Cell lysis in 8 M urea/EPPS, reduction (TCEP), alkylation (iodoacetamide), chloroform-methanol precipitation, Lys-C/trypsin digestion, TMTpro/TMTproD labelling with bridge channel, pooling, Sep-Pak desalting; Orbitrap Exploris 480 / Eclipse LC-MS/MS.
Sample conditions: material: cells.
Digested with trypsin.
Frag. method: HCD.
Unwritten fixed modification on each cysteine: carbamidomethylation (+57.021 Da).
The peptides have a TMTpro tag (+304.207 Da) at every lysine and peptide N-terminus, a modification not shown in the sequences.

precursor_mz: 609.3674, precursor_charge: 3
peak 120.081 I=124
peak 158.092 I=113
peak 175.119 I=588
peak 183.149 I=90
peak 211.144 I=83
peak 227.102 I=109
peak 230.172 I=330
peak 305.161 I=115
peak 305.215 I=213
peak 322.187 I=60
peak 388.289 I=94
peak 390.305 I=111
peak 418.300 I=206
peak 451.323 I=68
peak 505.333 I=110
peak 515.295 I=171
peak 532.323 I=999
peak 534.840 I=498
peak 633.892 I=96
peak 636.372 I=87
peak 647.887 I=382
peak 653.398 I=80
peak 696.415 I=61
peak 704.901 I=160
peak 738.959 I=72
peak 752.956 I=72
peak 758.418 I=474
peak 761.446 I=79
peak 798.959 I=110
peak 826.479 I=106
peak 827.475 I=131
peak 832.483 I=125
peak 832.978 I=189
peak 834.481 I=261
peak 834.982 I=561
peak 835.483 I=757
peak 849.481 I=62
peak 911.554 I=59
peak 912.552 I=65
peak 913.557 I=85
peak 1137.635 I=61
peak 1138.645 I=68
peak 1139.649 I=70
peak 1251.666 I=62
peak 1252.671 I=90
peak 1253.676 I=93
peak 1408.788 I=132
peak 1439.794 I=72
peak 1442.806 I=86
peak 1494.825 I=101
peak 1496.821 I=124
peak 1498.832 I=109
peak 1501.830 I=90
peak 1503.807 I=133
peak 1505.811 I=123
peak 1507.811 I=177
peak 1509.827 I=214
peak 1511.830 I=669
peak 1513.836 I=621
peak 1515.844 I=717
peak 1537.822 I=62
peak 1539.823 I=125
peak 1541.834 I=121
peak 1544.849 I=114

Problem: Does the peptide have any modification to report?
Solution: Negative.

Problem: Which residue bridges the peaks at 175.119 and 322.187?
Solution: The residue mass of phenylalanine (F) is 147.068, which matches the gap of 147.068.

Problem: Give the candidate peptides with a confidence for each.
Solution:
  LSMKPEPLFR | high

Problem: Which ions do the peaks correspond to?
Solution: 120.081 = imm(F); 158.092 = y1-NH3; 175.119 = y1; 305.161 = y2-NH3; 305.215 = whole tag; 322.187 = y2; 390.305 = a1; 418.300 = b1; 505.333 = b2; 515.295 = y4-NH3; 532.323 = y4; 534.840 = b4++; 636.372 = b3; 647.887 = b6++; 696.415 = b7++; 704.901 = y9++; 752.956 = b8++; 758.418 = y6; 1408.788 = y9

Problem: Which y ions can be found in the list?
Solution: y1, y2, y4, y6 and y9.